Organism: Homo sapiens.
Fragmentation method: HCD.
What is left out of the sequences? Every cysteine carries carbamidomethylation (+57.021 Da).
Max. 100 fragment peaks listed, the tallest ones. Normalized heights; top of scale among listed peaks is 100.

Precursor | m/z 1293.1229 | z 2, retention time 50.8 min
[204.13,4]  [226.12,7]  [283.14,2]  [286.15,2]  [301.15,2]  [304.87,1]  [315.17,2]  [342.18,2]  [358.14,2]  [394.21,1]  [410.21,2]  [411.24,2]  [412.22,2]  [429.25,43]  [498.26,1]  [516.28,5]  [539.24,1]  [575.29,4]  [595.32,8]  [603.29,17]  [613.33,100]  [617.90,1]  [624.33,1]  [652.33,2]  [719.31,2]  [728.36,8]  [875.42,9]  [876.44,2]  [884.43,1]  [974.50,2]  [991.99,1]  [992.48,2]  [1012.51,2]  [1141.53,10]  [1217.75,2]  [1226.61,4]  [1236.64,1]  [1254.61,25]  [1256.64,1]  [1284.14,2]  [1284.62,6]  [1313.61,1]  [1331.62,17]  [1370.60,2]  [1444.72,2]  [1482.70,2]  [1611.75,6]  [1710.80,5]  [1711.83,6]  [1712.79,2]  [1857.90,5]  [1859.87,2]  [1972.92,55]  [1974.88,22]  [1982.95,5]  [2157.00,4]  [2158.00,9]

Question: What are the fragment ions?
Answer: 204.13 [y2+]; 429.25 [y4+]; 516.28 [y5+]; 613.33 [y6+]; 728.36 [y7+]; 875.42 [y8+]; 974.50 [y9+]; 1331.62 [y12+]; 1444.72 [y13+]; 1982.95 [y18+]; 991.99 [y18++]; 286.15 [b2+]; 603.29 [b5+]; 884.43 [b8+]; 1141.53 [b10+]; 1254.61 [b11+]; 1482.70 [b13+]; 1611.75 [b14+]; 1710.80 [b15+]; 1857.90 [b16+]; 1972.92 [b17+]; 2157.00 [b19+]; 315.17 [y3-NH3+]; 411.24 [y4-H2O+]; 412.22 [y4-NH3+]; 498.26 [y5-H2O+]; 595.32 [y6-H2O+]; 1313.61 [y12-H2O+]; 575.29 [a5+]; 1226.61 [a11+]; 1284.14 [p-H2O++]; 1284.62 [p-NH3++]; 226.12 [int PQ]; 283.14 [int PQG]; 358.14 [int PME]; 410.21 [int PPSQ]; 539.24 [int PPSQE]; 652.33 [int PPSQEI]; 719.31 [int PMEVFD]; 2158.00 [b19+ iso1]

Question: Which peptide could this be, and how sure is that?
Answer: (+42.01)-SRGPYPPSQEIPMEVFDPSPQGK 0.99

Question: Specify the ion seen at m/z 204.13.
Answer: The signal at m/z 204.13 corresponds to y2+, namely the last 2 residues (GK), charge 1+.